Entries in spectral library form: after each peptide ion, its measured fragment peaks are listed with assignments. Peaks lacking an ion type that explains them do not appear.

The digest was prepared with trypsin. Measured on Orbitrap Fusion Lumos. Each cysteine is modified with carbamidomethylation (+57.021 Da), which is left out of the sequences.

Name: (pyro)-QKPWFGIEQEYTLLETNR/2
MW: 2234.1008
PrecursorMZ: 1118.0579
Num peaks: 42
175.119 53 y1
240.134 60 b2
256.145 209 internal-PW-28
272.135 25 y2-17
284.140 336 internal-PW
289.161 25 y2
337.187 48 b3
373.183 18 y3-17
390.210 114 y3
431.208 134 internal-PWF
447.225 17 internal-FGIE
488.230 123 internal-PWFG
495.272 125 a4
505.258 19 b4-18
519.251 104 y4
523.266 83 b4
601.312 56 internal-PWFGI
632.337 108 y5
642.339 92 a5
670.335 73 b5
727.357 46 b6
730.356 37 internal-PWFGIE
745.421 75 y6
812.444 39 a7
840.438 52 b7
846.468 134 y7
969.485 21 b8
1009.527 255 y8
1120.566 24 y9-18
1138.572 219 y9
1248.623 24 y10-18
1249.609 92 y10-17
1266.633 316 y10
1377.664 88 y11-18
1395.672 608 y11
1508.759 190 y12
1547.777 28 y13-18
1548.766 80 y13-17
1565.785 999 y13
1695.836 53 y14-17
1712.850 549 y14
1995.995 82 y16
How sure: high

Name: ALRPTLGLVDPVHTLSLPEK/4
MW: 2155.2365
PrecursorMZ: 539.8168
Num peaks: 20
110.071 125 imm H
129.102 358 y1-18
130.086 176 y1-17
147.113 571 y1
341.229 184 b3
373.209 536 y3
521.323 180 b5-18
573.325 118 y5
624.420 405 a6
652.413 140 b6
681.443 189 a7
686.408 119 y6
709.435 999 b7
787.455 281 y7
794.524 380 a8
822.521 408 b8
906.502 284 y8-18
924.515 747 y8
1120.640 526 y10
1235.664 261 y11
How sure: high

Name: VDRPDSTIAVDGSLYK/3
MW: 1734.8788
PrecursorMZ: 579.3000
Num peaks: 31
143.117 79 internal-AV-28
147.112 53 y1
171.113 34 internal-AV
185.128 48 internal-IA
215.102 31 b2
215.138 38 internal-TI
249.160 124 internal-LY-28
260.087 64 internal-DGS
277.155 54 internal-LY
310.176 244 y2
371.203 59 b3
373.172 49 internal-DGSL
423.260 75 y3
510.293 43 y4
567.314 309 y5
583.282 235 b5
652.307 91 b6-18
664.330 46 y6-18
670.317 139 b6
682.341 695 y6
743.367 307 a7
753.353 713 b7-18
761.391 183 y14^2
771.363 999 b7
781.408 423 y7
852.446 641 y8
856.447 305 a8
884.447 404 b8
927.487 128 a9
955.484 392 b9
965.526 34 y9
How sure: high

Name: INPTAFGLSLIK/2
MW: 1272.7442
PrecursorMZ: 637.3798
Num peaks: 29
120.080 28 imm F
129.102 29 y1-18
130.086 26 y1-17
147.113 74 y1
171.113 113 internal-GL
181.097 65 internal-PT-18
199.108 99 internal-PT
200.139 60 a2
211.108 111 b2-17
228.134 190 b2
252.134 77 internal-PTA-18
260.197 61 y2
270.145 60 internal-PTA
371.229 25 internal-GLSL
373.281 38 y3
389.220 51 internal-AFGL
417.214 25 internal-PTAF
460.313 121 y4
474.236 17 internal-PTAFG
573.397 35 y5
587.318 52 internal-PTAFGL
630.419 250 y6
777.486 376 y7
848.529 509 y8
931.554 71 y9-18
949.577 434 y9
1028.612 83 y10-18
1046.623 999 y10
1160.663 27 y11
How sure: high

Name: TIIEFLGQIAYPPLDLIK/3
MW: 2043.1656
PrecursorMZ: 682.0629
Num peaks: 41
186.087 24 internal-GQ
187.144 221 y3^2
197.127 18 b2-18
207.113 26 internal-AY-28
215.139 114 b2
233.164 21 internal-FL-28
235.108 33 internal-AY
242.148 21 internal-QI
243.134 59 internal-IE
249.125 26 internal-EF-28
261.158 25 internal-FL
277.120 17 internal-EF
299.172 43 internal-LGQ
308.197 25 internal-PPL
326.172 52 internal-PLD
328.222 27 b3
349.724 17 y6^2
372.192 22 internal-IEF-18
390.202 44 internal-IEF
423.224 187 internal-PPLD
439.255 82 b4-18
446.240 18 internal-FLGQ
457.266 69 b4
488.306 23 y4
503.285 24 internal-IIEF
536.307 133 internal-PPLDL
552.336 21 internal-PLDLI
576.338 17 a5
586.317 92 b5-18
604.335 102 b5
649.391 122 internal-PPLDLI
698.441 137 y6
717.410 43 b6
756.433 25 b7-18
777.485 71 y7-18
795.495 999 y7
884.481 34 b8-18
902.499 90 b8
958.556 193 y8
1015.583 22 b9
1029.594 127 y9
How sure: high

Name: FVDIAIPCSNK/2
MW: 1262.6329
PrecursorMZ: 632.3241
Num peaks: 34
120.081 268 imm F
129.102 28 y1-18
147.113 16 y1
185.128 14 internal-IA
201.123 58 internal-DI-28
219.149 358 a2
229.119 50 internal-DI
230.096 18 internal-PC-28
247.144 125 b2
258.091 66 internal-PC
261.157 27 y2
300.156 98 internal-DIA
328.187 18 internal-VDI
330.178 11 y3-18
345.124 43 internal-PCS
348.188 85 y3
362.172 246 b3
399.225 19 internal-VDIA
413.241 17 internal-DIAI
447.259 22 a4
459.166 38 internal-PCSN
475.257 17 b4
491.194 17 y4-17
508.220 64 y4
546.292 27 b5
587.262 42 y5-18
588.247 78 y5-17
605.272 999 y5
700.347 12 y6-18
718.356 139 y6
789.394 174 y7
902.480 58 y8
999.492 16 y9-18
1017.504 181 y9
How sure: high